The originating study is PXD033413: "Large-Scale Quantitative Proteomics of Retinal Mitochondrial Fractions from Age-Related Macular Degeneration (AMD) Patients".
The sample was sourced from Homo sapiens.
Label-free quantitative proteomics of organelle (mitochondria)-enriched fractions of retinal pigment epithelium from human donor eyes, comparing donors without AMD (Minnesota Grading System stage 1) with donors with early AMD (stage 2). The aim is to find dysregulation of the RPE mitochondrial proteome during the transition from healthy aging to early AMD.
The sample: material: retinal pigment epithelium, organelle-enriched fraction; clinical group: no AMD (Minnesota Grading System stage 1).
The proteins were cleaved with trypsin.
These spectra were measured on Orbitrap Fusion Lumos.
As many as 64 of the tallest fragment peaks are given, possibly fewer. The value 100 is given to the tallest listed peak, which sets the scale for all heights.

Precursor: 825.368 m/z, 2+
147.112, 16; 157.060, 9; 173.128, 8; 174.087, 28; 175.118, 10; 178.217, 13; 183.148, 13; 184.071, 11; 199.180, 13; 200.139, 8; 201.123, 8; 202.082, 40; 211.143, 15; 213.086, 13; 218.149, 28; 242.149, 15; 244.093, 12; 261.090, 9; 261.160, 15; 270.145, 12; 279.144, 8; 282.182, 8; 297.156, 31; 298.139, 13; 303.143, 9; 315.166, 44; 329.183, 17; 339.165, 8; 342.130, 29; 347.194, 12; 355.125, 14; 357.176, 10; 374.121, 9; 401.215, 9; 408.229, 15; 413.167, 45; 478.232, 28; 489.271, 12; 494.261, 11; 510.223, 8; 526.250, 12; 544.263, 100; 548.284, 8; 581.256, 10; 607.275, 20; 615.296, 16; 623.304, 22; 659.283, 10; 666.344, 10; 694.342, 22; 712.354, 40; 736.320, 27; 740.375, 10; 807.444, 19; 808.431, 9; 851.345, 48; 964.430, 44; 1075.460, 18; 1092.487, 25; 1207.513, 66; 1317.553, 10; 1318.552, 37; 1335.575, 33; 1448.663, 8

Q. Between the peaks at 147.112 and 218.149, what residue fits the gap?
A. With a residue mass of 71.037, alanine (A) matches the gap of 71.037.

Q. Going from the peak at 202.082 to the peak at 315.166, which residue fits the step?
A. Subtraction gives 113.084, which matches the residue mass of leucine or isoleucine (L/I) (113.084).

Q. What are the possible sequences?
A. NSLQDQLDEEMEAK
Match confidence: firm, 99%

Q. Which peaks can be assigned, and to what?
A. 147.112 -> y1, 174.087 -> a2, 184.071 -> b2-18, 200.139 -> y2-18, 201.123 -> y2-17, 202.082 -> b2, 218.149 -> y2, 242.149 -> internal LQ, 244.093 -> internal QD, 261.090 -> internal EM, 297.156 -> b3-18, 298.139 -> b3-17, 315.166 -> b3, 329.183 -> y3-18, 347.194 -> y3, 357.176 -> internal LQD, 374.121 -> internal DEE, 478.232 -> y4, 607.275 -> y5, 659.283 -> y11-18^2, 736.320 -> y6, 851.345 -> y7, 964.430 -> y8, 1075.460 -> y9-17, 1092.487 -> y9, 1207.513 -> y10, 1317.553 -> y11-18, 1318.552 -> y11-17, 1335.575 -> y11, 1448.663 -> y12

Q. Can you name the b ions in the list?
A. b2 and b3.

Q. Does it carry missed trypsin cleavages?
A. No.